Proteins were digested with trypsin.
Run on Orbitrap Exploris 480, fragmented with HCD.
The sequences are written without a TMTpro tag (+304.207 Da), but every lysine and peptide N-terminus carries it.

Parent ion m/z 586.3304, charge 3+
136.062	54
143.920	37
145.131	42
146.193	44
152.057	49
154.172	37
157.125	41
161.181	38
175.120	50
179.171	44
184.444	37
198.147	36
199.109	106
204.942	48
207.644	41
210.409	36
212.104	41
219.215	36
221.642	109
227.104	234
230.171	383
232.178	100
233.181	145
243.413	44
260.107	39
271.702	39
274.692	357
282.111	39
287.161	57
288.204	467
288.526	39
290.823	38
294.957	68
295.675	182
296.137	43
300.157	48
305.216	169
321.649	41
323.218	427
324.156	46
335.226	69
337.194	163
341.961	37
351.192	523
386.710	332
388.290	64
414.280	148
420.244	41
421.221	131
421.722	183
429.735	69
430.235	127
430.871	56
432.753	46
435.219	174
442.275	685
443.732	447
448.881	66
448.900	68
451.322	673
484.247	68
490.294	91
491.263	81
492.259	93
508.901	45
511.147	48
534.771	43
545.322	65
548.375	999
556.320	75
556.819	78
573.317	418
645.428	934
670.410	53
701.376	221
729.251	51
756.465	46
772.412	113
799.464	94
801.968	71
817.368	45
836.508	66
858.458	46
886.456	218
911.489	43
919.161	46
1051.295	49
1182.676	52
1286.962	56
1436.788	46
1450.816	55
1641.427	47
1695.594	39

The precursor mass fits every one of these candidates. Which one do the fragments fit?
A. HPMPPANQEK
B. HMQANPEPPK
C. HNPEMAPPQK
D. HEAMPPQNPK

Candidate B, HMQANPEPPK. Tally of matched b and y ions: 3 for A, 16 for B, 4 for C and 6 for D.

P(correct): 99%
Annotated peaks: 199.109: int PE-CO | 212.104: int NP | 221.642: b1++ | 227.104: int PE | 260.107: int MQ | 274.692: y2++ | 287.161: b2++ | 305.216: whole tag | 323.218: y3++ | 324.156: int PEP | 351.192: b3++ | 386.710: b4++ | 414.280: a1 | 435.219: b5-NH3++ | 442.275: b1 | 443.732: b5++ | 451.322: y1 | 492.259: b6++ | 545.322: a2 | 548.375: y2 | 573.317: b2 | 645.428: y3 | 701.376: b3 | 756.465: y4-H2O | 772.412: b4 | 858.458: a5 | 886.456: b5